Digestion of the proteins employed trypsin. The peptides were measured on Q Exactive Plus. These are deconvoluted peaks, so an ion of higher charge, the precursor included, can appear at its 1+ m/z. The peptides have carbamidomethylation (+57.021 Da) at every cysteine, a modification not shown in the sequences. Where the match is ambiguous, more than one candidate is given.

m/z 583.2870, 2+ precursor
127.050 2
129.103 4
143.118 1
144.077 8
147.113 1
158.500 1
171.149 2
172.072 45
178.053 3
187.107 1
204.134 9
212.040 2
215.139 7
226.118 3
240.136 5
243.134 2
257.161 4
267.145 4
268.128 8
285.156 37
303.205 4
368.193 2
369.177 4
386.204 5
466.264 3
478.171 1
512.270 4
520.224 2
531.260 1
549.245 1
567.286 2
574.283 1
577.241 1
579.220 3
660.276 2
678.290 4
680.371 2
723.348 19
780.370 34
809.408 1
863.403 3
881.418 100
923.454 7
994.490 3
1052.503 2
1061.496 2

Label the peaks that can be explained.
y1 +K 147.113, y2 +G 204.134, y3 +V 303.205, y4 +Y 466.264, y6 +PC 723.348, y7 +G 780.370, y8 +T 881.418, b2 +NG 172.072, b3 +I 285.156, b4 +T 386.204, y1-H2O 129.103, y2-NH3 187.107, y8-H2O 863.403, b3-H2O 267.145, b3-NH3 268.128, b4-H2O 368.193, b4-NH3 369.177, a2 144.077, a3 257.161, parent-H2O^2 574.283, int IT 215.139, int GPCY 478.171, int PCYV 520.224, int PCYVG 577.241

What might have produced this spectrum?
NGITGPCYVGK
Match confidence: 0.99

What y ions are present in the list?
y1, y2, y3, y4, y6, y7 and y8.